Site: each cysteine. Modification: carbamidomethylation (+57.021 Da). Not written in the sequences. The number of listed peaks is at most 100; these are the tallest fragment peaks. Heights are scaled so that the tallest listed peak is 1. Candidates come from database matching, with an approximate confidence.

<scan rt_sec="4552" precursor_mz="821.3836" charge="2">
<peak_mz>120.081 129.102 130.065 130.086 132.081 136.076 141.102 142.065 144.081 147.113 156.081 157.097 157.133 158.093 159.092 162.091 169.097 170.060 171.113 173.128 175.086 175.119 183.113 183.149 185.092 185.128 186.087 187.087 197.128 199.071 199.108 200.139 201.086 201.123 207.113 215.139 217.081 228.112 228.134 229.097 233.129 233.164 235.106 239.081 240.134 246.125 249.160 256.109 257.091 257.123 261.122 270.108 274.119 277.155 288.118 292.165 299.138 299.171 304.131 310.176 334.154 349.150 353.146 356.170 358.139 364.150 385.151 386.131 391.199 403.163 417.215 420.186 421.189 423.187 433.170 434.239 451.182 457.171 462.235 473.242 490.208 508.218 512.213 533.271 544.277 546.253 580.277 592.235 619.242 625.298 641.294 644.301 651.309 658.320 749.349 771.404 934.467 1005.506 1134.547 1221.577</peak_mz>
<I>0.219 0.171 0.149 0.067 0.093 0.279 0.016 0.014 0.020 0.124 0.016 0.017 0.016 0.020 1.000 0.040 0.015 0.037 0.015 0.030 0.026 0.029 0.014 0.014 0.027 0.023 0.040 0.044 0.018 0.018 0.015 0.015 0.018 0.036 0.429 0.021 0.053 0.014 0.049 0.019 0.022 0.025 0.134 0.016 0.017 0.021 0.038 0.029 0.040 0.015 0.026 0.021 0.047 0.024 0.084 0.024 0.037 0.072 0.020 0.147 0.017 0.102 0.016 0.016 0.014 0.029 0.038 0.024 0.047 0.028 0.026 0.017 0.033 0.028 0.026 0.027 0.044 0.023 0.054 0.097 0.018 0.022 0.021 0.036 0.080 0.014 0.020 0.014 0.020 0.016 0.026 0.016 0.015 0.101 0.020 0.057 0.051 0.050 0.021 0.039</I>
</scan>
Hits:
1. SFWSEAYINAYYK (99%)
Bond coverage: 11 of 12 | Precursor neutral mass: 1640.753 Da
Peak identities:
- y_1, 147.11
- y_2, 310.18
- y_3, 473.24
- y_4, 544.28
- y_5, 658.32
- y_6, 771.40
- y_7, 934.47
- y_8, 1005.51
- y_9, 1134.55
- y_10, 1221.58
- b_2, 235.11
- b_3, 421.19
- b_4, 508.22
- y_1-H2O, 129.10
- y_1-NH3, 130.09
- y_2-H2O, 292.17
- y_5-NH3, 641.29
- b_4-H2O, 490.21
- a_2, 207.11
- int NA-CO, 158.09
- int NA, 186.09
- int SE-H2O, 199.07
- int IN-CO, 200.14
- int EA, 201.09
- int SE, 217.08
- int IN, 228.13
- int WS-CO, 246.13
- int YI-CO, 249.16
- int WS-H2O, 256.11
- int SEA-H2O, 270.11
- int WS, 274.12
- int YI, 277.16
- int SEA, 288.12
- int INA, 299.17
- int FW, 334.15
- int NAY, 349.15
- int EAY, 364.15
- int WSE-H2O, 385.15
- int YIN, 391.20
- int WSE, 403.16
- int SEAY, 451.18
- int AYIN, 462.24
- int NAYY, 512.21
- imm(F), 120.08
- imm(Y), 136.08
- imm(W), 159.09

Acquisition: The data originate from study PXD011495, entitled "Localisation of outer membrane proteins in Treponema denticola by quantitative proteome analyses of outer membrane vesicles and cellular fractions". Taxon: Treponema denticola ATCC 35405. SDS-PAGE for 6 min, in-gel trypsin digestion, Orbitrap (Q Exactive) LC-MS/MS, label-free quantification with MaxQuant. Sample details: strain: ATCC 35405. Digestion was done with trypsin. MS instrument: Q Exactive.